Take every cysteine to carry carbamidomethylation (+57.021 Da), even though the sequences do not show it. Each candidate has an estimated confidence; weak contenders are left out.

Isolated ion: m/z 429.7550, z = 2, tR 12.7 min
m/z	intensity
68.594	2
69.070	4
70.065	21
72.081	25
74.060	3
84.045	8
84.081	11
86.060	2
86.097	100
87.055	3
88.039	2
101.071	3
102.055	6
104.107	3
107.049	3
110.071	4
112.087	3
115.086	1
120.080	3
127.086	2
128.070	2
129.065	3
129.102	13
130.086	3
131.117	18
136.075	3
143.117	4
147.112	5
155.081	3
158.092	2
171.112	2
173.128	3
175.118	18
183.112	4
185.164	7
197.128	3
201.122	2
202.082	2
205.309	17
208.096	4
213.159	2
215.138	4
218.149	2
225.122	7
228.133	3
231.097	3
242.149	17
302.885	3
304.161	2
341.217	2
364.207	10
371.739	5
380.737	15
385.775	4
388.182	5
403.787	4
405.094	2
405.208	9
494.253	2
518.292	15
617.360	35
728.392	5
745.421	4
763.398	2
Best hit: IQVITER
Estimated confidence: 0.99
Formula: C37H67N11O12
Calculated monoisotopic mass: 857.4971 Da
Precursor error: -1.9 ppm
Explained intensity: 62%
Bonds covered: 6 of 6
Protein match: Spectrin alpha chain, erythrocytic 1 (Spta1, P08032)
Measured neutral mass: 857.495 Da
Residues whose order the peaks leave open: none
Matched peaks: 72.081 [Imm-V] | 74.060 [Imm-T] | 84.045 [Imm-E-H2O] | 86.097 [Imm-L/I] | 101.071 [Imm-Q] | 102.055 [Imm-E] | 112.087 [Imm-R-NH3] | 158.092 [y1-NH3] | 175.118 [y1] | 185.164 [internal VI-CO] | 197.128 [internal IT-H2O] | 213.159 [internal VI] | 215.138 [internal IT] | 225.122 [b2-NH3] | 228.133 [internal QV] | 231.097 [internal TE] | 242.149 [b2] | 304.161 [y2] | 341.217 [b3] | 364.207 [y6-H2O(2+)] | 388.182 [y3-NH3] | 405.208 [y3] | 518.292 [y4] | 617.360 [y5] | 728.392 [y6-NH3] | 745.421 [y6]

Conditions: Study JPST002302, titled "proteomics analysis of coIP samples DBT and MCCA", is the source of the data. organism=Mus musculus. The sample: genotype: wild type; treatment: anti-DBT antibody pull-down. Enzyme: trypsin. MS2 spectra: HCD, acquired on Q Exactive.